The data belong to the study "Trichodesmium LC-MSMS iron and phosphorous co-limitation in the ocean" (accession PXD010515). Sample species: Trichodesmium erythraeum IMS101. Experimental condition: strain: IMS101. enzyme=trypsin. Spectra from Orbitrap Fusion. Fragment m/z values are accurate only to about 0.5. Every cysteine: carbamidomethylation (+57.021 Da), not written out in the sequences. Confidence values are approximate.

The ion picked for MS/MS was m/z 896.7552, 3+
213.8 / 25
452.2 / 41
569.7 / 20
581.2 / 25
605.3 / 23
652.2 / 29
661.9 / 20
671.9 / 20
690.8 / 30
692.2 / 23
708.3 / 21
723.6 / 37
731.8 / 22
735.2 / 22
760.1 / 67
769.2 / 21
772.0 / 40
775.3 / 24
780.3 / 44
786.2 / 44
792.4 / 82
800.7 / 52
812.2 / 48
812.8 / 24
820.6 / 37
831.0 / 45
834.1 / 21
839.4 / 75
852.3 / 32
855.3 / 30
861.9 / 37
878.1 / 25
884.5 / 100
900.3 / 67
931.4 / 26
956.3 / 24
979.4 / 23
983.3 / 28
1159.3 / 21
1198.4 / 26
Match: TM(ox)QEVAAIANQTSEQSMTVAESFAK [85%]
PTMs: oxidation on M2
Precursor mass error: +0.7 ppm
Share of listed intensity explained: 21%
Bond coverage: 9 of 24
Protein match: Methyl-accepting chemotaxis sensory transducer with GAF sensor (Tery_0715, Q118C6)
Location: 1271-1295
Order not shown by the fragments: T1-V5, A6-A9, N10-T12, S13-E14, Q15-S16, T18-V19, S22-K25
Fragment assignments:
452.2: y4
581.2: y5
605.3: b5
652.2: y6
708.3: y13++
800.7: b15-H2O++
852.3: y8
931.4: b9
983.3: y9
1198.4: y11